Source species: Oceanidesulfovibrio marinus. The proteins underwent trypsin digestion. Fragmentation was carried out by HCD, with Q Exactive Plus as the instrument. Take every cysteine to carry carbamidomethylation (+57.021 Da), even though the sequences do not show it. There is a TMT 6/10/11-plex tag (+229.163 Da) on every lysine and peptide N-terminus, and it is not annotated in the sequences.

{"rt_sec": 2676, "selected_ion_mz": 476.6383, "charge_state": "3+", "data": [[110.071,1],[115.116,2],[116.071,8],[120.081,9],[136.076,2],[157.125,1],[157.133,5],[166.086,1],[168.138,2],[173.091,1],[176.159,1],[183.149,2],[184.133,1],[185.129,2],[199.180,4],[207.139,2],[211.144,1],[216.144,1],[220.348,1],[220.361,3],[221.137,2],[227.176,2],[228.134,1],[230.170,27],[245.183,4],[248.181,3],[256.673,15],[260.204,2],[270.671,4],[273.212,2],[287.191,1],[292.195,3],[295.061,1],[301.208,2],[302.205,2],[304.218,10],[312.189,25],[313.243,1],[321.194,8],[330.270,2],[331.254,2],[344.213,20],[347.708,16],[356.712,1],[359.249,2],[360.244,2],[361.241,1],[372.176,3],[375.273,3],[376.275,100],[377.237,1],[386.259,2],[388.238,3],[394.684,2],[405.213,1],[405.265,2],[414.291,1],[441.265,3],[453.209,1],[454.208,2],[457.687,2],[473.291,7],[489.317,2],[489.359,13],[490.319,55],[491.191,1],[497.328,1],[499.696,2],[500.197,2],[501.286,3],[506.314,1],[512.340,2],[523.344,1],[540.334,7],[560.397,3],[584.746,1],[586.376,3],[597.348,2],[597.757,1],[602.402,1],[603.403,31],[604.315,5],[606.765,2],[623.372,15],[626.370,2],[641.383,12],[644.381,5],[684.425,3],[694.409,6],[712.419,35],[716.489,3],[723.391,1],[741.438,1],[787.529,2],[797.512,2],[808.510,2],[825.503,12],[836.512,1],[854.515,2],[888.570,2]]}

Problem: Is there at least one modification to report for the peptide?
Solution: No, there is none to report.

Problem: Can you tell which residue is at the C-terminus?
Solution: It is lysine (K).

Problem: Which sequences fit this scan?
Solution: NPVTAILNK (firm, 99%)

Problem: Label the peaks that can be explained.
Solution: int(AI-CO) at 157.133, int(TA) at 173.091, int(AI) at 185.129, int(IL-CO) at 199.180, int(IL) at 227.176, int(LN) at 228.134, tag ion at 230.170, y3^2 at 302.205, b1 at 344.213, y1-NH3 at 359.249, y1 at 376.275, b2 at 441.265, y2-NH3 at 473.291, y2 at 490.319, a3 at 512.340, b3 at 540.334, y3-NH3 at 586.376, y3 at 603.403, b4-H2O at 623.372, b4 at 641.383, a5 at 684.425, b5-H2O at 694.409, b5 at 712.419, y4 at 716.489, y5 at 787.529, a6 at 797.512, b6 at 825.503, y6 at 888.570